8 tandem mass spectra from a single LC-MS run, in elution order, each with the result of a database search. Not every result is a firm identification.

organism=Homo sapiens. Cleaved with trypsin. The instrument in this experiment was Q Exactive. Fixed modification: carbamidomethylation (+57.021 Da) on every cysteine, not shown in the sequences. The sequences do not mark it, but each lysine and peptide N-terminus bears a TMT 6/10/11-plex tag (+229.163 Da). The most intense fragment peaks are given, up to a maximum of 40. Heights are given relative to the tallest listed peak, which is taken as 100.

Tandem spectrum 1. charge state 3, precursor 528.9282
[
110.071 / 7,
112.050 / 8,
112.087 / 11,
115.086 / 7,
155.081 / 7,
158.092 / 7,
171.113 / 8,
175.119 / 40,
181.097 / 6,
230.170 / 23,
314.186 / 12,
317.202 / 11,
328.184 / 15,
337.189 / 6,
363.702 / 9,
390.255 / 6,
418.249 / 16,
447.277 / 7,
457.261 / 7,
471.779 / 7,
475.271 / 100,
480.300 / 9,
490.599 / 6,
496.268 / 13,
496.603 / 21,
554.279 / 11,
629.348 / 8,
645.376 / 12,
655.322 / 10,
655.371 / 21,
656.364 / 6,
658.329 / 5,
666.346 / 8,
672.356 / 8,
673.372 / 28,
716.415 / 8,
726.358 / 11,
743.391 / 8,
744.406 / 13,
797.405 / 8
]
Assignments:
mz,ion
175.119,y1 +R
317.202,b1 +S
418.249,b2 +T
475.271,b3 +G
673.372,b5 +PT
744.406,b6 +A
158.092,y1-NH3
672.356,y6-H3PO4
743.391,y7-H3PO4
457.261,b3-H2O
390.255,a2
447.277,a3
645.376,a5
716.415,a6
496.268,precursor-H3PO4^3
155.081,internal-GP
112.087,Imm-R-NH3
230.170,cleaved tag
496.603,precursor-H3PO4^3+i
Possible peptides:
  STGPTAATGS[+79.9663]NRR	favoured, 65%
  STGPTAAT[+79.9663]GSNRR	outside chance, 30%
Too few site-determining ions to place the modification firmly.
Species: Homo sapiens

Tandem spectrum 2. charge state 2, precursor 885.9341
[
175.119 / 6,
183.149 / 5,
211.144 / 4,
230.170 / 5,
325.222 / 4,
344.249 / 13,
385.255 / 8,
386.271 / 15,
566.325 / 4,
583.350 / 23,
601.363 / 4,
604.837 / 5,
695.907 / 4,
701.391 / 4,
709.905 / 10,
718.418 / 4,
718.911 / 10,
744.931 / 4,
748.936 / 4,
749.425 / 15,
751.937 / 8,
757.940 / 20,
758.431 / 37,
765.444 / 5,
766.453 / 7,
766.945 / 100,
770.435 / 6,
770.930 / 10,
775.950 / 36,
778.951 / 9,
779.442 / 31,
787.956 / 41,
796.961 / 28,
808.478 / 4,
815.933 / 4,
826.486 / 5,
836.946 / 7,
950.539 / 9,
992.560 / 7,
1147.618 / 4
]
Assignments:
mz,ion
175.119,y1 +R
385.255,y3 +PI
826.486,y7
386.271,b1 +R
808.478,y7-H2O
992.560,y9-H3PO4
583.350,b3-H3PO4
836.946,precursor-H3PO4^2
230.170,cleaved tag
Possible peptides:
  RQS[+79.9663]PS[+79.9663]PSTRPIR	favoured, 65%
  RQSPS[+79.9663]PS[+79.9663]TRPIR	outside chance, 5%
  RQS[+79.9663]PSPS[+79.9663]TRPIR	outside chance, 5%
  RQSPS[+79.9663]PST[+79.9663]RPIR	outside chance, 5%
Too few site-determining ions to place the modification firmly.
Species: Homo sapiens

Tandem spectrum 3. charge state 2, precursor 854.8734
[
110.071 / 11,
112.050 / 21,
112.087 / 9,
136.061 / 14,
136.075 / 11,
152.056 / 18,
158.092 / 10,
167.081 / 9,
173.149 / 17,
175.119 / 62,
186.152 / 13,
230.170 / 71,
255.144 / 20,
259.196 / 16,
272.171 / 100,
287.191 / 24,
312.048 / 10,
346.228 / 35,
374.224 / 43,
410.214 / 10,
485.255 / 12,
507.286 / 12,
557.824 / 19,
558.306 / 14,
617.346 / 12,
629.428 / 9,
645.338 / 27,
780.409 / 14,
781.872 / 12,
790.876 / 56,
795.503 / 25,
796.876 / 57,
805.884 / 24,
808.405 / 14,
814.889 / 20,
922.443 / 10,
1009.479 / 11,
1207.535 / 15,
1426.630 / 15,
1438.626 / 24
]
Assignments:
mz,ion
175.119,y1 +R
272.171,y2 +P
287.191,b1 +G
374.224,b2 +S
558.306,b4 +PS
645.338,b5 +S
808.405,b6 +Y
922.443,b7 +N
1009.479,b8 +S
158.092,y1-NH3
255.144,y2-NH3
259.196,a1
346.228,a2
617.346,a5
780.409,a6
805.884,precursor-H3PO4^2
112.087,Imm-R-NH3
136.075,Imm-Y
230.170,cleaved tag
Possible peptides:
  GSPSSYNSSSSS[+79.9663]PR	favoured, 75%
  GSPSSYNSS[+79.9663]SSSPR	outside chance, 5%
  GSPSSYNSSS[+79.9663]SSPR	outside chance, 5%
  GSPSSYNSSSS[+79.9663]SPR	outside chance, 5%
Too few site-determining ions to place the modification firmly.
Species: Homo sapiens

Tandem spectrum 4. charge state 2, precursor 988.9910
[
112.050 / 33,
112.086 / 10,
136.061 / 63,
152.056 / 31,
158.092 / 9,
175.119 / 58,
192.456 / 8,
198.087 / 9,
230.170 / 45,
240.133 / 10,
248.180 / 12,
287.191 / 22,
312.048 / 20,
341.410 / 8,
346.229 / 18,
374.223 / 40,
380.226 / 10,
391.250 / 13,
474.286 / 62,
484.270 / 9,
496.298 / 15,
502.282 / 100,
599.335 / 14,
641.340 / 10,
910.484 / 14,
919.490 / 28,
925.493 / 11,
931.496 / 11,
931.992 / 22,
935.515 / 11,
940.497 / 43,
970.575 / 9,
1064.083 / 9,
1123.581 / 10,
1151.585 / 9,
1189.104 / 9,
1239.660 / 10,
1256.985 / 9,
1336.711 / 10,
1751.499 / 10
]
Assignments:
mz,ion
175.119,y1 +R
287.191,b1 +G
374.223,b2 +S
502.282,b3 +Q
599.335,b4 +P
935.515,b8
1151.585,b10 +ES
158.092,y1-NH3
484.270,b3-H2O
346.229,a2
474.286,a3
240.133,internal-PAA
112.086,Imm-R-NH3
230.170,cleaved tag
Possible peptides:
  GSQPPPAAESQS[+79.9663]SLRR	uncertain, 45%
  GSQPPPAAESQSS[+79.9663]LRR	uncertain, 40%
Too few site-determining ions to place the modification firmly.
Species: Homo sapiens

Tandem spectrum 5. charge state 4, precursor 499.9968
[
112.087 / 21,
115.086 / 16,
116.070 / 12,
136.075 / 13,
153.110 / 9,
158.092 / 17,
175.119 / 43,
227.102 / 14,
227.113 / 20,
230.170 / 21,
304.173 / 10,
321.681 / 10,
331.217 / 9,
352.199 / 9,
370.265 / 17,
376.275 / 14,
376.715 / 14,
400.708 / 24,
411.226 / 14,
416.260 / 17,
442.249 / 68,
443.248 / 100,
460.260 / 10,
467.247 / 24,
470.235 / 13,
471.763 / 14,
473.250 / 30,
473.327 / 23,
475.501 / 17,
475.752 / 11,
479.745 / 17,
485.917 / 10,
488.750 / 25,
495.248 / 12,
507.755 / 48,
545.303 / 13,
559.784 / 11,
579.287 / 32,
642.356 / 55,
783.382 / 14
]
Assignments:
mz,ion
175.119,y1 +R
416.260,y3 +IQ
545.303,y4 +E
642.356,y5 +P
321.681,y5^2
443.248,y7^2 +SR
331.217,b1 +T
460.260,b2 +E
158.092,y1-NH3
442.249,b2-H2O
400.708,b5-H3PO4^2
507.755,b7-H3PO4^2
475.501,precursor-H3PO4^4
227.102,internal-PE
470.235,internal-SRPE
112.087,Imm-R-NH3
230.170,cleaved tag
475.752,precursor-H3PO4^4+i
Possible peptides:
  TES[+79.9663]RDVDSRPEIQR	secure, 98%
PTMs: phosphorylation on S3
Monoisotopic mass: 1995.9578 Da
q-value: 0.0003
Species: Homo sapiens
Order not shown by the fragments: S3-D7, S8-R9, I12-Q13

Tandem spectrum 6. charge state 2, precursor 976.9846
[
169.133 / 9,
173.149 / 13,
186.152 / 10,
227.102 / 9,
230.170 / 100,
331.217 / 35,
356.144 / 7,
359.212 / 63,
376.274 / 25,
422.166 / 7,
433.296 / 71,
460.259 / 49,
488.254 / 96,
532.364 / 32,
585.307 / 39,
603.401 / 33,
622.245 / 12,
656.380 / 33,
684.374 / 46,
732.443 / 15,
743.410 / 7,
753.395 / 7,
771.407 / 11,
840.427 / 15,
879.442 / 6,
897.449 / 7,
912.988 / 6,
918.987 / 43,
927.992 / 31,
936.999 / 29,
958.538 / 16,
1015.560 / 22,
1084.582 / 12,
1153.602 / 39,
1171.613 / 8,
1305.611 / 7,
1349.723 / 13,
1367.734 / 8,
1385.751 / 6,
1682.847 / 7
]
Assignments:
mz,ion
376.274,y1 +K
433.296,y2 +G
532.364,y3 +V
603.401,y4 +A
732.443,y5 +E
958.538,y7 +PE
1015.560,y8 +G
359.212,b1 +E
488.254,b2 +E
585.307,b3 +P
684.374,b4 +V
771.407,b5 +S
1084.582,y9-H3PO4
1171.613,y10-H3PO4
1367.734,y12-H3PO4
753.395,b5-H2O
840.427,b6-H3PO4
897.449,b7-H3PO4
331.217,a1
460.259,a2
656.380,a4
743.410,a5
927.992,precursor-H3PO4^2
227.102,internal-EP
356.144,internal-PEE
230.170,cleaved tag
Possible peptides:
  EEPVSS[+79.9663]GPEEAVGK	secure, 99%
PTMs: phosphorylation on S6
Monoisotopic mass: 1951.9545 Da
Species: Homo sapiens
Order not shown by the fragments: P8-E9

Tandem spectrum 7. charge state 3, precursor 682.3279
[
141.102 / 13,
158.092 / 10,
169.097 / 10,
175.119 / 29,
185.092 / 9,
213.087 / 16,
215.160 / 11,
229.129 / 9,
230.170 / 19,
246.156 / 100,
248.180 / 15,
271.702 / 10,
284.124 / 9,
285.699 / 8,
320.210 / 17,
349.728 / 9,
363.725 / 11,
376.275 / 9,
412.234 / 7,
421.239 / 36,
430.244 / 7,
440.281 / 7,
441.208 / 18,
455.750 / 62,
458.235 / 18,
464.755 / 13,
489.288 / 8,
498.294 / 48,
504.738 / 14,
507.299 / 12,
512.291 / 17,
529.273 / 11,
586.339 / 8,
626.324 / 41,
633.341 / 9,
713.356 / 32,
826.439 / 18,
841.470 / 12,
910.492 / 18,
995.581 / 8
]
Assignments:
mz,ion
175.119,y1 +R
246.156,y2 +A
458.235,y4 +PD
529.273,y5 +A
626.324,y6 +P
713.356,y7 +S
826.439,y8 +L
285.699,b3^2 +RAL
158.092,y1-NH3
229.129,y2-NH3
441.208,y4-NH3
440.281,b2-NH3
320.210,b4-H3PO4^2
363.725,b5-H3PO4^2
841.470,b6-H3PO4
421.239,b6-H3PO4^2
504.738,b7-H3PO4^2
141.102,internal-PA-CO
169.097,internal-PA
185.092,internal-SP
213.087,internal-PD
284.124,internal-APD
230.170,cleaved tag
Possible peptides:
  RALS[+79.9663]SDS[+79.9663]ILSPAPDAR	probable, 90%
  RALSS[+79.9663]DS[+79.9663]ILSPAPDAR	outside chance, 10%
Too few site-determining ions to place the modification firmly.
PTMs: phosphorylation on S4 and phosphorylation on S7
Monoisotopic mass: 2043.9594 Da
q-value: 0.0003
Species: Homo sapiens
Order not shown by the fragments: R1-L3, S4-I8, P13-D14

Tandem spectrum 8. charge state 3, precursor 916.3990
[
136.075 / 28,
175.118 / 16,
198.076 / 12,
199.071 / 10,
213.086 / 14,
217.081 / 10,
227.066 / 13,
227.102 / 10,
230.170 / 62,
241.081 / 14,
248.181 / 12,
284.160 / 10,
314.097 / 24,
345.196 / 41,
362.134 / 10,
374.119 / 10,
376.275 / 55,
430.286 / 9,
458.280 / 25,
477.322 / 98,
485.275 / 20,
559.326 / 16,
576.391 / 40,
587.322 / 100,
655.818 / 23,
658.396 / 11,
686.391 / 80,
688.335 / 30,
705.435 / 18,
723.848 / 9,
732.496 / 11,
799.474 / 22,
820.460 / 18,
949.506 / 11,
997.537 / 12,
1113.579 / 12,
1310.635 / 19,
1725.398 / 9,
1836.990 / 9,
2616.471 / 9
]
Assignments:
mz,ion
376.275,y1 +K
477.322,y2 +T
576.391,y3 +V
705.435,y4 +E
820.460,y5 +D
949.506,y6 +E
345.196,b1 +D
458.280,b2 +I
587.322,b3 +E
686.391,b4 +V
799.474,b5 +L
997.537,b7-H3PO4
430.286,a2
559.326,a3
658.396,a4
374.119,internal-EED
136.075,Imm-Y
230.170,cleaved tag
Possible peptides:
  DIEVLS[+79.9663]EDT[+79.9663]DYEEDEVTK	uncertain, 60%
  DIEVLS[+79.9663]EDTDY[+79.9663]EEDEVTK	outside chance, 35%
Too few site-determining ions to place the modification firmly.
Species: Homo sapiens